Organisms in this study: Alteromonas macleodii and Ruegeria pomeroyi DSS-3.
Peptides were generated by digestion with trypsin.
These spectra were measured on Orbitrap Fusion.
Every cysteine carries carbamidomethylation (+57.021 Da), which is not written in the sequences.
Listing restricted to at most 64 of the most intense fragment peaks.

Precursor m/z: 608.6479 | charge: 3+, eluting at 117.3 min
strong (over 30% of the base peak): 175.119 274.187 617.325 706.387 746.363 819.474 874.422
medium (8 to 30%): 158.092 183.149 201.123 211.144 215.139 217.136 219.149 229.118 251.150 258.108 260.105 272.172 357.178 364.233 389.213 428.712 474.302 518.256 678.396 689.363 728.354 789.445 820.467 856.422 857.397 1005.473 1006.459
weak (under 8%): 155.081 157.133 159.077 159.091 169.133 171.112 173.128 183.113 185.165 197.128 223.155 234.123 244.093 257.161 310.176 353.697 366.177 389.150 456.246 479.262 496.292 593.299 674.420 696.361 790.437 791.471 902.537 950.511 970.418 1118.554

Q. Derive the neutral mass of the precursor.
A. Neutral mass = 3 × (m/z − 1.00728) = 1822.922 Da.

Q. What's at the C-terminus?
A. R = arginine.

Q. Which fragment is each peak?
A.
y1	175.119
y2	274.187
y3	389.213
y4	518.256
y5	617.325
y6	746.363
y7	874.422
y8	1005.473
y9	1118.554
b2	251.150
b3	364.233
b4	479.262
b6	706.387
b6++	353.697
b7	819.474
b8	950.511
y1-NH3	158.092
y2-NH3	257.161
y6-H2O	728.354
y7-H2O	856.422
y7-NH3	857.397
y7-H2O++	428.712
b6-NH3	689.363
a2	223.155
a6	678.396
a7	791.471
internal-ID-CO	201.123
internal-ID	229.118
internal-DQ	244.093
internal-QE	258.108
internal-MQ	260.105
internal-IDQ	357.178
internal-HID	366.177
internal-MQE	389.150
internal-IDQV	456.246

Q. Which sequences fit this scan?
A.
  LHIDQVLMQEVEDVR	almost certain

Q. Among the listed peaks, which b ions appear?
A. b2, b3, b4, b6, b7 and b8.

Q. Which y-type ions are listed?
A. y1, y2, y3, y4, y5, y6, y7, y8 and y9.

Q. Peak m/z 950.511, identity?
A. m/z 950.511 corresponds to b8, i.e. the first 8 residues (LHIDQVLM), charge 1+.